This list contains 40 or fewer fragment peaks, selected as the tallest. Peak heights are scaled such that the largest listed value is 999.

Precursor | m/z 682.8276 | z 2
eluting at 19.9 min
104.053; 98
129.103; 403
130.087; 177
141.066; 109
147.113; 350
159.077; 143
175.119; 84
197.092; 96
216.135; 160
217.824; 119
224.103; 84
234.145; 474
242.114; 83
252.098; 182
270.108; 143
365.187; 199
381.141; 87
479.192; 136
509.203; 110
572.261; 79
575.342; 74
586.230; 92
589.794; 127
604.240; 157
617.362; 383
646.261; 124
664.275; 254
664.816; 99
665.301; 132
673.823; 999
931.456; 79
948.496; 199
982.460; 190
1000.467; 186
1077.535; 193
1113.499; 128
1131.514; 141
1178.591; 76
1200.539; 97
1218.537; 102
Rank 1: (+57.02)-ETEGLRQEMSK [55%]; E(+57.02)TEGLRQEMSK [35%]
The peaks do not settle the modification site.
Measured neutral mass: 1363.641 Da
Assigned peaks for the first candidate: 147.113 [y1]; 234.145 [y2]; 365.187 [y3]; 948.496 [y8]; 1077.535 [y9]; 1178.591 [y10]; 589.794 [y10(2+)]; 1000.467 [b8]; 1131.514 [b9]; 1218.537 [b10]; 129.103 [y1-H2O]; 130.087 [y1-NH3]; 216.135 [y2-H2O]; 931.456 [y8-NH3]; 270.108 [b2-H2O]; 982.460 [b8-H2O]; 1113.499 [b9-H2O]; 1200.539 [b10-H2O]; 159.077 [a1]; 673.823 [precursor-H2O(2+)]; 104.053 [immonium M]

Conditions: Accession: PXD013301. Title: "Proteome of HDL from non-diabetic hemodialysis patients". Origin (species): Homo sapiens. Sample details: material: HDL from plasma; clinical group: healthy control (potential kidney donor). Protein digestion was performed with trypsin. Tandem mass spectra were obtained on Q Exactive.